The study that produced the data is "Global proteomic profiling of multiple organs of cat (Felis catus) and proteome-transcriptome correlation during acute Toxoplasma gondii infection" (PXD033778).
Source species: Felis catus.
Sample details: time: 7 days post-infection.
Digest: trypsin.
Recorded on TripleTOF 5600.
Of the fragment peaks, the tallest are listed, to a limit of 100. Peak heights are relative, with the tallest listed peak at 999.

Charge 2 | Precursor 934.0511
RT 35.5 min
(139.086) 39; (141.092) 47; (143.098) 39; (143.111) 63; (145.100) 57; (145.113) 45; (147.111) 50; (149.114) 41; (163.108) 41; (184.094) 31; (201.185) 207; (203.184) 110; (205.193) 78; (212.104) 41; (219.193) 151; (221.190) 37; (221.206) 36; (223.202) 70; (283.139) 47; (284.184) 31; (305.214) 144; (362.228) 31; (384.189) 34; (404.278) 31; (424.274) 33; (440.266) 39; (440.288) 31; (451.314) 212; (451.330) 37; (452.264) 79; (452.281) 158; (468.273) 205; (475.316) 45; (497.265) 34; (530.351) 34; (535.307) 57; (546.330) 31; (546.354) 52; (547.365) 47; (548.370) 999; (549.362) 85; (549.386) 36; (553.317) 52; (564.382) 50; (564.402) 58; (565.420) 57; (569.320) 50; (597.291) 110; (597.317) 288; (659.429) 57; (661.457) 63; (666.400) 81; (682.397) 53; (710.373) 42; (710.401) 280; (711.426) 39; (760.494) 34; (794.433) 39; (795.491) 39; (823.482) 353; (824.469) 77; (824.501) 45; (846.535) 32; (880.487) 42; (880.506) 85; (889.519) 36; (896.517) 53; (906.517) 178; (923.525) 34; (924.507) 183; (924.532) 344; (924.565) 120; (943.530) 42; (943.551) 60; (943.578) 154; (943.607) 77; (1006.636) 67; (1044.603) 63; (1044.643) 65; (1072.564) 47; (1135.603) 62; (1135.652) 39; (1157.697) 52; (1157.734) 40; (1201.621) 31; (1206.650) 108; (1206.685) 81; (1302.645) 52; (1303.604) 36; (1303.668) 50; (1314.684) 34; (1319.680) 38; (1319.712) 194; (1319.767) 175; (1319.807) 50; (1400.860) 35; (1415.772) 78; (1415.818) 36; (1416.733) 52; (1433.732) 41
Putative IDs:
* (+304.21)-YEILTPNAIPK(+304.21) - 0.99
Mods: an iTRAQ 8-plex tag on the N-terminus and an iTRAQ 8-plex tag on K11
Calculated monoisotopic mass: 1866.1076 Da
Precursor mass error: -10.7 ppm
Matched intensity: 46%
Ions assigned: 212.104 -> internal-PN | 283.139 -> internal-PNA | 305.214 -> cleaved tag | 384.189 -> internal-TPNA | 440.288 -> a1 | 451.314 -> y1 | 468.273 -> b1 | 548.370 -> y2 | 569.320 -> a2 | 597.317 -> b2 | 661.457 -> y3 | 682.397 -> a3 | 710.401 -> b3 | 795.491 -> a4 | 823.482 -> b4 | 846.535 -> y5 | 906.517 -> b5-H2O | 924.532 -> b5 | 943.578 -> y6 | 1044.643 -> y7 | 1135.652 -> b7 | 1157.734 -> y8 | 1206.650 -> b8 | 1319.767 -> b9